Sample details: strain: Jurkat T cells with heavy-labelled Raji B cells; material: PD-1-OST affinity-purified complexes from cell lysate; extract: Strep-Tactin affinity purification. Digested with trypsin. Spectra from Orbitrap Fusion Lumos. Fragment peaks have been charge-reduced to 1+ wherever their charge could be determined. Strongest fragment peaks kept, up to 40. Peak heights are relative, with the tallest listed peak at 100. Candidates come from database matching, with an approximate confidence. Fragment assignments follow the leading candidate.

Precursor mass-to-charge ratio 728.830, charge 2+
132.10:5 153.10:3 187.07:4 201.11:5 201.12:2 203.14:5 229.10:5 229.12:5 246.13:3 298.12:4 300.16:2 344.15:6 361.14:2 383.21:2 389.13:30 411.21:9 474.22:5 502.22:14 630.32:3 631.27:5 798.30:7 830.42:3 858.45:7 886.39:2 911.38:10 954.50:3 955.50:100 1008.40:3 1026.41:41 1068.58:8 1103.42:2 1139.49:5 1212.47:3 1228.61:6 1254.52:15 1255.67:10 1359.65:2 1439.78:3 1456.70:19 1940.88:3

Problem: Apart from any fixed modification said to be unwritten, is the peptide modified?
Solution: Yes, list a heavy SILAC label on K4.

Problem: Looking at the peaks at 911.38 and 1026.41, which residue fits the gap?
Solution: The gap amounts to 115.03; the matching residue is aspartate (D) at residue mass 115.03.

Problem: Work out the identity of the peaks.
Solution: 132.10 -> y1; 203.14 -> y2; 798.30 -> b7; 911.38 -> b8; 1026.41 -> b9; 1139.49 -> b10; 1254.52 -> b11; 300.16 -> y3-H2O; 1008.40 -> b9-H2O; 344.15 -> DDI internal

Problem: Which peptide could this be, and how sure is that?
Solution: SDNK[+8.0142]DDDIDIDAI
Confidence in the match: 0.99
Alternatives: none

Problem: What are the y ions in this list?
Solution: y1 and y2.